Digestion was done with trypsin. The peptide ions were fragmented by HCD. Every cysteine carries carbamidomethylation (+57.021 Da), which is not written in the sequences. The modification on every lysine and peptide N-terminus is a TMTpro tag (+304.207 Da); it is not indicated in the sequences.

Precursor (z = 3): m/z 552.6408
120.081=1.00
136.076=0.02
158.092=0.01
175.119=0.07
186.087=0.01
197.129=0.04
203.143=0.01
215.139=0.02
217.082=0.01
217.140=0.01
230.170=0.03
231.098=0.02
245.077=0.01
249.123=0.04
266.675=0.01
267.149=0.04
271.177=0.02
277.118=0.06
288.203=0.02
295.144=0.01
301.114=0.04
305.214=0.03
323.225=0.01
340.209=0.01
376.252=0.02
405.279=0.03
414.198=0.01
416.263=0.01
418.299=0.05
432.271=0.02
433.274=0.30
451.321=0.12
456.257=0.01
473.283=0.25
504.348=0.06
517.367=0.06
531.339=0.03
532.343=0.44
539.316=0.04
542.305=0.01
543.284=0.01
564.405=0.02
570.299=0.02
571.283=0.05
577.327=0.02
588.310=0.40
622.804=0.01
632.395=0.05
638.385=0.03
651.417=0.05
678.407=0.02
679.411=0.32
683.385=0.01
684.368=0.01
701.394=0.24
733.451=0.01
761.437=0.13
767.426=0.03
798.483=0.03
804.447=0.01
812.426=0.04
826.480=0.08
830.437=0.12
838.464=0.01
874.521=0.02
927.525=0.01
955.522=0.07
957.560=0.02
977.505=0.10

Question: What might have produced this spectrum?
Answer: QVFFELN(deam)GQLR - confident

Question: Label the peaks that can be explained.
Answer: F immonium = 120.081; y1-NH3+ = 158.092; y1+ = 175.119; int(GQ) = 186.087; int(FE-CO) = 249.123; int(FF-CO) = 267.149; y2-NH3+ = 271.177; int(FE) = 277.118; y2+ = 288.203; int(FF) = 295.144; int(N(deam)GQ) = 301.114; intact tag = 305.214; a1+ = 405.279; int(LN(deam)GQ) = 414.198; y3+ = 416.263; b1+ = 433.274; y4-NH3+ = 456.257; y4+ = 473.283; a2+ = 504.348; b2+ = 532.343; y5-NH3+ = 571.283; y5+ = 588.310; a3+ = 651.417; b3+ = 679.411; y6-NH3+ = 684.368; y6+ = 701.394; a4+ = 798.483; y7-H2O+ = 812.426; b4+ = 826.480; y7+ = 830.437; a5+ = 927.525; b5+ = 955.522; y8+ = 977.505